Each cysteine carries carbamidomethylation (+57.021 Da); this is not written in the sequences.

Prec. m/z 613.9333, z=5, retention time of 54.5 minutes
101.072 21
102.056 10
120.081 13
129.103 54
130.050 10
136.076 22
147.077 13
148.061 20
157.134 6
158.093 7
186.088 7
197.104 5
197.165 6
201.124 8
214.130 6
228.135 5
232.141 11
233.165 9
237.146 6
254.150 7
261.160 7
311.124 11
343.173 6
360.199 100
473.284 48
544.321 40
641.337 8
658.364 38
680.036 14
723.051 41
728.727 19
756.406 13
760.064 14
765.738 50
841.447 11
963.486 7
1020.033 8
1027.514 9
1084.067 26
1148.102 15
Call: KLEDELQSINRERLELAEQLNAIGRQ, probability 0.90
Mods: none | Chemical formula: C129H221N41O45 | Calculated mass: 3064.6265 Da | Precursor error: +1.2 ppm | Intensity explained: 67% | Bonds covered: 8 of 25 | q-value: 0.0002
Peaks accounted for: imm. Q 101.07, imm. E 102.06, y1-NH3 130.05, y1 147.08, internal NA-CO 158.09, internal NA 186.09, internal SI 201.12, internal GR 214.13, internal IN 228.14, y4²⁺ 237.15, y3-NH3 343.17, y3 360.20, y4 473.28, y5 544.32, y6-NH3 641.34, y6 658.36, b17³⁺ 680.04, b18³⁺ 723.05, b19³⁺ 765.74, b21³⁺ 841.45, b18²⁺ 1084.07, b19²⁺ 1148.10

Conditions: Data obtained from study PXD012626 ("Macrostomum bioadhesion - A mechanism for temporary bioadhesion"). Origin (species): Macrostomum lignano. Recorded for this sample: strain: DV1; material: tail tissue; extract: deglycosylated. Digestion protease: Lys-N. Precursors were fragmented using HCD; instrument: Q Exactive.